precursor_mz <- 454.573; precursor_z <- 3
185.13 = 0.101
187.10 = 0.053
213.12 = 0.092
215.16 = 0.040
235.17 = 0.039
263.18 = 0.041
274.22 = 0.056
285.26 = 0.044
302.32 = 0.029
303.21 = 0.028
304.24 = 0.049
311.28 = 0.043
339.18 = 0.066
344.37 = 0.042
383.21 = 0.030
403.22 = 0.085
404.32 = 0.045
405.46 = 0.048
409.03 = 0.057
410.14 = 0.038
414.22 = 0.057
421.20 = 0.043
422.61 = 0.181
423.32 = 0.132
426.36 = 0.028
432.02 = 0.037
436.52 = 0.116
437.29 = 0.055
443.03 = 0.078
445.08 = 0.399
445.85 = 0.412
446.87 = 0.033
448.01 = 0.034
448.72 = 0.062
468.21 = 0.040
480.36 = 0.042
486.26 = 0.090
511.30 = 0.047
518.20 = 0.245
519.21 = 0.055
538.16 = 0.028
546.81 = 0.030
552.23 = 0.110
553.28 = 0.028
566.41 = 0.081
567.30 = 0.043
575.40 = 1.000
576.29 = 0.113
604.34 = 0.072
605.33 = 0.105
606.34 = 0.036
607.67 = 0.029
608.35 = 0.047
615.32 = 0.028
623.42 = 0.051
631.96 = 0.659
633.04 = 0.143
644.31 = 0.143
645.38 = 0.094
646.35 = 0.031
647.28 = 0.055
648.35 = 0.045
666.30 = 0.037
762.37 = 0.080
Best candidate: VLKPNYEDVER 0.99
Modified residues: none; Elemental formula: C60H96N16O20; Share of listed intensity explained: 44%; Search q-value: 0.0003; Residues the ladder does not order: K3-N5, E10-R11
Assignments:
mz,ion
304.24,y2
403.22,y3
518.20,y4
647.28,y5
575.40,y9(2+)
631.96,y10(2+)
213.12,b2
552.23,b5
422.61,b7(2+)
566.41,y9-H2O(2+)
185.13,a2
519.21,y4 M+1
553.28,b5 M+1

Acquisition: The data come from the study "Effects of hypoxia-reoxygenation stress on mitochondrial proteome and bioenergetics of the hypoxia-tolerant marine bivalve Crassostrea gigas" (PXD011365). The sample was taken from Magallana gigas. Sample details: material: gill mitochondria; extract: phosphoprotein-enriched mitochondrial proteins. Peptides were generated by digestion with trypsin. Fragment m/z values are accurate only to about 0.5.